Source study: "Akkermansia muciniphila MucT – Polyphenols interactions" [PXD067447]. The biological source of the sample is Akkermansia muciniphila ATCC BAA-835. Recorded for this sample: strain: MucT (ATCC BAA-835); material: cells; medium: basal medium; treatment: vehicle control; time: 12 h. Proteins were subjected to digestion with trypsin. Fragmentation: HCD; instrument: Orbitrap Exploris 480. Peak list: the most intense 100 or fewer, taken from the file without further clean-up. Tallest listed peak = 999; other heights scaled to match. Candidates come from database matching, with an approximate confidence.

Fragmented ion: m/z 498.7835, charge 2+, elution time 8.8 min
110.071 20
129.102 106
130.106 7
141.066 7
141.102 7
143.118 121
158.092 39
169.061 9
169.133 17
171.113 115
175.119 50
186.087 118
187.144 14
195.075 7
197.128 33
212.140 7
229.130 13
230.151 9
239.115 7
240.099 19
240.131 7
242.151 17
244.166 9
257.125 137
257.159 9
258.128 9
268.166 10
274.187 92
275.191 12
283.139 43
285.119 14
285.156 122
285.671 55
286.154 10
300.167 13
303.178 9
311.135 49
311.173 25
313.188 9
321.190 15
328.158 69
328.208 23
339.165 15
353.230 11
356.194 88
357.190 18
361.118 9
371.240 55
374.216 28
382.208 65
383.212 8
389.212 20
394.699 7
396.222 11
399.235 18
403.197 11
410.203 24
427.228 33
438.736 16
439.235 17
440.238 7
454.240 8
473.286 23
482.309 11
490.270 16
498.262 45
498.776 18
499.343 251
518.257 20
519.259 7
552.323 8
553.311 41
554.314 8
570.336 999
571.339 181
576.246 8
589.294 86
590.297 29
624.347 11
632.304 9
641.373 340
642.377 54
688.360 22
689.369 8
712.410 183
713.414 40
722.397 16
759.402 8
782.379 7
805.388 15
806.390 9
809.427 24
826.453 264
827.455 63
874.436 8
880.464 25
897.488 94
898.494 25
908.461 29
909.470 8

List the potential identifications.
VANAAPVAQR, 99%

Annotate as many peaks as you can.
mz,ion
175.119,y1+
303.178,y2+
374.216,y3+
473.286,y4+
570.336,y5+
285.671,y5++
641.373,y6+
321.190,y6++
712.410,y7+
826.453,y8+
897.488,y9+
171.113,b2+
285.156,b3+
356.194,b4+
427.228,b5+
158.092,y1-NH3+
286.154,y2-NH3+
357.190,y3-NH3+
553.311,y5-NH3+
624.347,y6-NH3+
809.427,y8-NH3+
880.464,y9-NH3+
339.165,b4-NH3+
410.203,b5-NH3+
143.118,a2+
257.159,a3+
399.235,a5+
490.270,p-NH3++
169.133,internal-PV-CO
186.087,internal-AN
197.128,internal-PV
257.125,internal-ANA
268.166,internal-APV
396.222,internal-PVAQ
258.128,internal-ANA 13C
554.314,y5-NH3+ 13C
571.339,y5+ 13C
642.377,y6+ 13C
713.414,y7+ 13C
827.455,y8+ 13C
898.494,y9+ 13C